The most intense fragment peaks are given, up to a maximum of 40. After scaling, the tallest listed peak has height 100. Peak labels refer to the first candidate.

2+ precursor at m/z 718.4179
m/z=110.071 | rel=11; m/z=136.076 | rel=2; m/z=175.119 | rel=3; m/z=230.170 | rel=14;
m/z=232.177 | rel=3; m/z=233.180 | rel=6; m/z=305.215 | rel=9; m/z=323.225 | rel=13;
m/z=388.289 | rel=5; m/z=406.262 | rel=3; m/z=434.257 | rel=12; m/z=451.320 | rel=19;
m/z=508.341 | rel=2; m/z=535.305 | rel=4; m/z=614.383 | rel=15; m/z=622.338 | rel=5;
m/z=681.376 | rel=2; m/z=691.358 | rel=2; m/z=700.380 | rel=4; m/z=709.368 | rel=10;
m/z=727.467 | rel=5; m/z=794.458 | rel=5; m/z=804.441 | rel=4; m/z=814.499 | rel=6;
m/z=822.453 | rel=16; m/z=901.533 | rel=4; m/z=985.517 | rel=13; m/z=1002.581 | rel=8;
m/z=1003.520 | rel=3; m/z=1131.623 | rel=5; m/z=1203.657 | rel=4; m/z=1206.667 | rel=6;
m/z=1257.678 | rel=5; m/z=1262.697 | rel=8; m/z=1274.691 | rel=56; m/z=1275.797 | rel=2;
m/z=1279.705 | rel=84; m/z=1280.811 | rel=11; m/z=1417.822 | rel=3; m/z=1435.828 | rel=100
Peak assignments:
m/z 451.320: y1
m/z 614.383: y2
m/z 727.467: y3
m/z 814.499: y4
m/z 901.533: y5
m/z 1002.581: y6
m/z 434.257: b1
m/z 535.305: b2
m/z 622.338: b3
m/z 709.368: b4
m/z 822.453: b5
m/z 985.517: b6
m/z 691.358: b4-H2O
m/z 804.441: b5-H2O
m/z 406.262: a1
m/z 681.376: a4
m/z 794.458: a5
m/z 1435.828: p
m/z 136.076: imm Y
m/z 305.215: cleaved tag
Top hit: [+304.2071]-ETSSLYK[+304.2071] [99%]
Elemental formula: C52[13C]14H108N10[15N]4O20
Calculated monoisotopic mass: 1434.8215 Da
Error: -0.2 ppm
Explained intensity: 50%
Backbone bonds with an ion: 6 of 6
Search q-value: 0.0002
Protein's organism: Rattus norvegicus
Neutral mass: 1434.821 Da
Order not shown by the fragments: none

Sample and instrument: Source organism: Rattus norvegicus. Sample details: material: hippocampus; time: young adult (8 weeks old at start); tmt mix: ethanol gavage and water gavage rats; fraction: 3. Digestion protease: trypsin. Instrument of acquisition: Q Exactive HF.